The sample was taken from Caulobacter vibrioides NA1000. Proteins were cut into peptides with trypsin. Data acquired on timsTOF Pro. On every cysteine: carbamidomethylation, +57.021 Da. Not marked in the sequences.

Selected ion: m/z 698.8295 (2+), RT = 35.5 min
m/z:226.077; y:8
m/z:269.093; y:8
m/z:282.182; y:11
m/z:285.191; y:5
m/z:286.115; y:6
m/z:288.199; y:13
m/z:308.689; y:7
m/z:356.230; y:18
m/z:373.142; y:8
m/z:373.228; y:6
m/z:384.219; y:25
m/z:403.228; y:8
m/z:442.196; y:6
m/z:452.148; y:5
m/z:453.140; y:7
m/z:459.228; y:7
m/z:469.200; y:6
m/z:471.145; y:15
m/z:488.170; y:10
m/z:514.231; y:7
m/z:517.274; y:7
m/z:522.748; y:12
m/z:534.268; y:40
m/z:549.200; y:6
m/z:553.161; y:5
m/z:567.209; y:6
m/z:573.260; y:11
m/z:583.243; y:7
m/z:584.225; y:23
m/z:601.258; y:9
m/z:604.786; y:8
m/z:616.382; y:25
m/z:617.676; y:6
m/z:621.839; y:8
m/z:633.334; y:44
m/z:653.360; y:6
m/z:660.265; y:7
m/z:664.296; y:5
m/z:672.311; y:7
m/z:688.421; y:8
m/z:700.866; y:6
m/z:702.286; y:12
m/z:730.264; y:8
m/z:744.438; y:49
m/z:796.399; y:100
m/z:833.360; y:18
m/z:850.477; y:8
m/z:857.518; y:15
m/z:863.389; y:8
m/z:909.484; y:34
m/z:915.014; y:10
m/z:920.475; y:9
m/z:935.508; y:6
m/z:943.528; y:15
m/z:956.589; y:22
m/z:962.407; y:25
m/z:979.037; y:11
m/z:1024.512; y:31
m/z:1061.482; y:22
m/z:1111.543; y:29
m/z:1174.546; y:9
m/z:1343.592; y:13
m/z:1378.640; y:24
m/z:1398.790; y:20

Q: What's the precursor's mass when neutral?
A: The calculation (m/z − 1.00728) × 2 returns 1395.644 Da.

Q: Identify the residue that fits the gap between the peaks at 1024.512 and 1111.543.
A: The gap is 87.031, which matches serine (S), residue mass 87.032.

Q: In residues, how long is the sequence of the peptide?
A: Residues: 12.

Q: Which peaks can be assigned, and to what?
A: 269.093 -> b3-NH3, 286.115 -> b3, 288.199 -> y2, 373.142 -> b4, 403.228 -> y3, 459.228 -> internal-VMDL, 471.145 -> b5-NH3, 488.170 -> b5, 534.268 -> y4, 573.260 -> a6, 583.243 -> b6-H2O, 584.225 -> b6-NH3, 601.258 -> b6, 604.786 -> y10-NH3++, 633.334 -> y5, 796.399 -> y6, 863.389 -> b8, 909.484 -> y7, 1024.512 -> y8, 1111.543 -> y9

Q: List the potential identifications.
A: NGNSDIYVMDLR, 0.99

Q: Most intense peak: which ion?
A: What appears at m/z 796.399 is y6, namely the last 6 residues (YVMDLR), charge 1+.

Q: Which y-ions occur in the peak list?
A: y2, y3, y4, y5, y6, y7, y8 and y9.

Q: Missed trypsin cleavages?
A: No, none.